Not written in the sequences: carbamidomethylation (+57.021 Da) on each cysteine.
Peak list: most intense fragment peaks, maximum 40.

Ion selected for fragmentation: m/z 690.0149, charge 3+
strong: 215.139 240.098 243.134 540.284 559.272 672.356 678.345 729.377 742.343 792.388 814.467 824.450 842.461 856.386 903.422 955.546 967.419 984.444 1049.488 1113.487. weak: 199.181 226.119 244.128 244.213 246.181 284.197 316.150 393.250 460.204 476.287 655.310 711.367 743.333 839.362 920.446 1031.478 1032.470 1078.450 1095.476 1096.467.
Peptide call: DKSEVLGLIEQNSDM[+15.9949]FVK
Estimated probability: 99%
Modifications: oxidation on M15
Formula: C89H146N22O32S
Calculated mass: 2067.0194 Da
Share of listed intensity explained: 90%
Neutral mass: 2067.023 Da
Peak identities: int IE-CO at 215.139, b2-H2O+ at 226.119, int IE at 243.134, b2+ at 244.128, y2+ at 246.181, int LGL at 284.197, int SEV at 316.150, y3+ at 393.250, b4+ at 460.204, y4-CH4SO+ at 476.287, y4+ at 540.284, b5+ at 559.272, y5+ at 655.310, b6+ at 672.356, y6-CH4SO+ at 678.345, b7-H2O+ at 711.367, b7+ at 729.377, y6+ at 742.343, y7-CH4SO+ at 792.388, a8+ at 814.467, b8-H2O+ at 824.450, y7-NH3+ at 839.362, b8+ at 842.461, y7+ at 856.386, b16-NH3++ at 903.422, y8-CH4SO+ at 920.446, b9+ at 955.546, y8-NH3+ at 967.419, y8+ at 984.444, y9-CH4SO+ at 1049.488, y9-H2O+ at 1095.476, y9-NH3+ at 1096.467, y9+ at 1113.487

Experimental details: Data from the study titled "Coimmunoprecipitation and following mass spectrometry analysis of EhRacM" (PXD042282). The biological source of the sample is Entamoeba histolytica HM-1:IMSS. Sample conditions: strain: HM-1:IMSS; material: trophozoites; genotype: HA-EhRacM overexpression; treatment: DSP crosslinking; medium: BIS medium; extract: anti-HA co-immunoprecipitation eluate. Digest: trypsin. Measured on Orbitrap Fusion Lumos.